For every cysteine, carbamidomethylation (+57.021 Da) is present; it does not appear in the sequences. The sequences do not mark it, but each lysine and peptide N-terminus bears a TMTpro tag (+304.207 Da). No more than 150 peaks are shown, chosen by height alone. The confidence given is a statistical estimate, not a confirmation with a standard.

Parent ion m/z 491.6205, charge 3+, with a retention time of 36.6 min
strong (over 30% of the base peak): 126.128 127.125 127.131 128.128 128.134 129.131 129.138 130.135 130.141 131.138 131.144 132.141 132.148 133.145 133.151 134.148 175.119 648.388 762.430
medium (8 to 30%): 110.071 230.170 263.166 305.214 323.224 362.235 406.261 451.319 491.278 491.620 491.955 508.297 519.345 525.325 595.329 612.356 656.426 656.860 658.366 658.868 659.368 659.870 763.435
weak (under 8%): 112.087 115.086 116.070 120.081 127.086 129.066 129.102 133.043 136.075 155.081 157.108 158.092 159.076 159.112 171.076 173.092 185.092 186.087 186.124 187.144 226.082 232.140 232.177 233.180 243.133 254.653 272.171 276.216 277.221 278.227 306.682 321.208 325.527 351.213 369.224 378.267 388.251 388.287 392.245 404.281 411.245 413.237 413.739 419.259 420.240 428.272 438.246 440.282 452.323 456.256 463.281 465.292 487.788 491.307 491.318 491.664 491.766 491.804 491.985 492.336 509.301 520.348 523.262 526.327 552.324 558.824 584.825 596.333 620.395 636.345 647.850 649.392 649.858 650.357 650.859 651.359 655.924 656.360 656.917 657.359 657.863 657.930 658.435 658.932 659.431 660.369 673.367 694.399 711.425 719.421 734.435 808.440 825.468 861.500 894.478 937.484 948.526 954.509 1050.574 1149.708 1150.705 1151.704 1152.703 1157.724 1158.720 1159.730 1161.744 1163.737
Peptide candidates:
- TLENVSPPRR (very high)
Modified residues: only the fixed ones; Chemical formula: C57[13C]7H110N18[15N]2O19; Precursor mass error: -2.4 ppm; Share of listed intensity explained: 78%; Source protein: Fibronectin (FN1, P02751); Taxon: Homo sapiens; Precursor neutral mass: 1471.840 Da; Cleavage: one end was not made by the enzyme
Labelled peaks: 112.087 -> Imm-R-NH3, 126.128 -> reporter ion, 127.125 -> reporter ion, 127.131 -> reporter ion, 128.128 -> reporter ion, 128.134 -> reporter ion, 129.131 -> reporter ion, 129.138 -> reporter ion, 130.135 -> reporter ion, 130.141 -> reporter ion, 131.138 -> reporter ion, 131.144 -> reporter ion, 132.141 -> reporter ion, 132.148 -> reporter ion, 133.145 -> reporter ion, 133.151 -> reporter ion, 134.148 -> reporter ion, 157.108 -> y1-H2O, 158.092 -> y1-NH3, 175.119 -> y1, 185.092 -> SP internal, 243.133 -> LE internal, 254.653 -> y4-NH3++, 263.166 -> y4++, 305.214 -> cleaved tag, 306.682 -> y5++, 351.213 -> PPR internal, 378.267 -> a1, 406.261 -> b1, 411.245 -> y3-NH3, 413.237 -> y7++, 413.739 -> y7++ isotope, 428.272 -> y3, 438.246 -> SPPR internal, 491.620 -> precursor+++, 508.297 -> y4-NH3, 509.301 -> y4-NH3 isotope, 519.345 -> b2, 520.348 -> b2 isotope, 525.325 -> y4, 526.327 -> y4 isotope, 595.329 -> y5-NH3, 596.333 -> y5-NH3 isotope, 612.356 -> y5, 620.395 -> a3, 648.388 -> b3, 649.392 -> b3 isotope, 694.399 -> y6-NH3, 711.425 -> y6, 734.435 -> a4, 762.430 -> b4, 763.435 -> b4 isotope, 808.440 -> y7-NH3, 825.468 -> y7, 861.500 -> b5, 937.484 -> y8-NH3, 948.526 -> b6, 954.509 -> y8, 1050.574 -> y9-NH3

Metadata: Origin (species): Homo sapiens. Protein cleavage by trypsin. Instrument: Orbitrap Exploris 480, HCD.